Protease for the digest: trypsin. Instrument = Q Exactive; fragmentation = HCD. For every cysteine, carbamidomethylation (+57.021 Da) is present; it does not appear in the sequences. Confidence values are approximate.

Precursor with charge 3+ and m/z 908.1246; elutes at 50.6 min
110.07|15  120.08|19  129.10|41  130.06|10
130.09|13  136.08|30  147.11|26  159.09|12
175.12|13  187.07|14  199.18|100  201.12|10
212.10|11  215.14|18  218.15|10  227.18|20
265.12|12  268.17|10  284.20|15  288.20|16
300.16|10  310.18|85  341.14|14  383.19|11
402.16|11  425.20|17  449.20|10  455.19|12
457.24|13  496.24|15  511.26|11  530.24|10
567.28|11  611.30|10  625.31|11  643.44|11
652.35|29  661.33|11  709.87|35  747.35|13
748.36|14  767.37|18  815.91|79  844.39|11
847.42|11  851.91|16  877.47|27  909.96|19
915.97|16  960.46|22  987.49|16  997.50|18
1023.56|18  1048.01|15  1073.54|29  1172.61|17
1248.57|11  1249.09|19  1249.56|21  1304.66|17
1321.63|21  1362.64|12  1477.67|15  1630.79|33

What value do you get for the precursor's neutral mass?
The calculation (m/z − 1.00728) × 3 returns 2721.352 Da.

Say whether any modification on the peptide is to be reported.
Yes, report deamidation on N12.

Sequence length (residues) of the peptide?
25 amino acid residues.

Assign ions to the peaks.
147.11	y1 +K
310.18	y2 +Y
425.20	y3 +D
496.24	y4 +A
567.28	y5 +A
652.35	y12^2+
709.87	y13^2+ +D
767.37	y14^2+ +N(deam)
1630.79	y15 +P
815.91	y15^2+
915.97	y17^2+ +TV
997.50	y18^2+ +Y
1048.01	y19^2+ +T
227.18	b2 +LI
284.20	b3 +G
129.10	y1-H2O
130.09	y1-NH3
1073.54	y10-NH3
611.30	b6-NH3
199.18	a2
187.07	int(GE)
201.12	int(TV)
265.12	int(TY)
402.16	int(GENT)
136.08	imm Y

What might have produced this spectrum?
LIGENTTYTVPN(deam)DGRPLEAIAADYK
Chance of being right: 98%